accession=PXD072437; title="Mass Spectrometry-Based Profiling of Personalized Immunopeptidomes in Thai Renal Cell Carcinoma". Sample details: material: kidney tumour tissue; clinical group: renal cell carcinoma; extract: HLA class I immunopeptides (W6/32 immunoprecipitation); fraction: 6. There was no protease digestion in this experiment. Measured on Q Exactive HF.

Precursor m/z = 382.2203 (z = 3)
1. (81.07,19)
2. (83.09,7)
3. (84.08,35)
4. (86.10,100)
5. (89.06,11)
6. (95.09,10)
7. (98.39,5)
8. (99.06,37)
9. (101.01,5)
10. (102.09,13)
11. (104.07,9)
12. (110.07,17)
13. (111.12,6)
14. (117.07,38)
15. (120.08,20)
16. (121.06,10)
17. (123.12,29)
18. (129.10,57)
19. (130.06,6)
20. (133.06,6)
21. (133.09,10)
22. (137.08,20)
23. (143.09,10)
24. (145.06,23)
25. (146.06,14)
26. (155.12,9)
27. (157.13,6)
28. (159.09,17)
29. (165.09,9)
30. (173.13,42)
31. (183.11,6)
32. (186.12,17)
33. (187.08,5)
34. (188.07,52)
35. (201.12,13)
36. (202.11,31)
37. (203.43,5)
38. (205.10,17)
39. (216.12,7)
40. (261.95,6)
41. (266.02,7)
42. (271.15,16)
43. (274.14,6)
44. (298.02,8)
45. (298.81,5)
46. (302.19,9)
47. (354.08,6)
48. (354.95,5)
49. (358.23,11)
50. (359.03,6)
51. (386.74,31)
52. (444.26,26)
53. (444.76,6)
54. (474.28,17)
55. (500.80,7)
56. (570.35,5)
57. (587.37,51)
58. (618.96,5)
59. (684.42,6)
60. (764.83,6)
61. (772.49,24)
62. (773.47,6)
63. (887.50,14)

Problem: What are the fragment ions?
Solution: 205.10 y1 +W, 474.28 y3 +RL, 587.37 y4 +L, 358.23 y5 2+ +K, 772.49 y6 +G, 386.74 y6 2+, 887.50 y7 +D, 444.26 y7 2+, 500.80 y8 2+ +L, 145.06 b2 +GS, 187.08 y1-H2O, 117.07 a2, 84.08 imm. K-NH3, 86.10 imm. L/I, 159.09 imm. W

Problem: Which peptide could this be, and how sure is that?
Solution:
1) GSLDGKLRLW - confident, 99%

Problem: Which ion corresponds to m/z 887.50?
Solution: The ion y7 gives the peak at m/z 887.50; it corresponds to the last 7 residues (DGKLRLW), charge 1+.

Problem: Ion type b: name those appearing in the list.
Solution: b2.

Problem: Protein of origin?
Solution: WD repeat-containing protein 44 (WDR44, Q5JSH3), residues 666 to 675.

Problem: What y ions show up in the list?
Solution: y1, y3, y4, y5, y6, y7 and y8.